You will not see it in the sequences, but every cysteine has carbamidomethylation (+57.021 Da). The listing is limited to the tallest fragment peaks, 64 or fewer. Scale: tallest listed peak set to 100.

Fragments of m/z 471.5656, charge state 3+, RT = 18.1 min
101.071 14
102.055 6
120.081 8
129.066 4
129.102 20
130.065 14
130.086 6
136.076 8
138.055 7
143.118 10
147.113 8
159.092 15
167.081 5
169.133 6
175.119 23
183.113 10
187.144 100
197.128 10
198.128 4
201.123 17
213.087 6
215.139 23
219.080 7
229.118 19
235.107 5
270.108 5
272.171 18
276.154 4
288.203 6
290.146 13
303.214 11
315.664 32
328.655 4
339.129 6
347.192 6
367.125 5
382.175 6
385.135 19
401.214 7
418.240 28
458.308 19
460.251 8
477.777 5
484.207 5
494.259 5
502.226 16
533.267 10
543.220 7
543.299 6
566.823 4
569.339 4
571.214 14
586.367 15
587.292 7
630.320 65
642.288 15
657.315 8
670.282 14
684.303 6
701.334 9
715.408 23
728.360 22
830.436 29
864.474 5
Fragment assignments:
- y1, 147.113
- y2, 303.214
- y3, 418.240
- y4, 533.267
- y5, 630.320
- y5^2, 315.664
- y11^2, 657.315
- b2, 197.128
- b5, 484.207
- b6, 670.282
- y1-H2O, 129.102
- y1-NH3, 130.086
- y3-NH3, 401.214
- a2, 169.133
- a6, 642.288
- int(PN[Deamidated]G), 270.108
- int(PN[Deamidated]GD), 385.135
- int(PN[Deamidated]GDW), 571.214
- int(PN[Deamidated]GDWI), 684.303
- W immonium, 159.092
Putative IDs:
  VPN[Deamidated]GDWIPDDRK (confidence 0.90)
Chemical formula: C62H93N17O21
Monoisotopic mass: 1411.6732 Da
Mass error: +1.3 ppm
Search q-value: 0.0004
From protein: phosphoserine transaminase (Cthe_0295, A3DC54)
Protein positions: 149-160
Organism: Acetivibrio thermocellus
Neutral mass: 1411.675 Da

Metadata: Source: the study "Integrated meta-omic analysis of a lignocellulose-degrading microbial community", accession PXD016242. Experimental condition: organism: SEM1b microbial consortium (Ruminiclostridium thermocellum, Coprothermobacter proteolyticus, Methanothermobacter thermautotrophicus and others); material: cells from culture; medium: spruce cellulose medium; time: 13 h. The proteins underwent trypsin digestion. The instrument in this experiment was Q Exactive; ions were fragmented by HCD.